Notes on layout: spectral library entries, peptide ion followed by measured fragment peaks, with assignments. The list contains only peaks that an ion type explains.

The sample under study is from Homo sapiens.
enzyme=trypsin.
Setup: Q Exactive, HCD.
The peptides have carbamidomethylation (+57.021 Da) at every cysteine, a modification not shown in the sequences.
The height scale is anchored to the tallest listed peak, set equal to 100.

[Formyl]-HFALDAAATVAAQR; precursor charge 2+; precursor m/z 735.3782
166.061 = 100 (b1)
313.130 = 85 (b2)
973.504 = 48 (y10)
110.072 = 48 (imm H)
384.165 = 47 (b3)
120.081 = 38 (imm F)
858.476 = 37 (y9)
175.119 = 25 (y1)
1157.625 = 23 (y12)
1086.586 = 14 (y11)
285.134 = 12 (a2)
716.402 = 11 (y7)
612.279 = 10 (b5)
295.117 = 10 (b2-H2O)
366.154 = 9 (b3-H2O)
787.445 = 8 (y8)
Conf.: 90%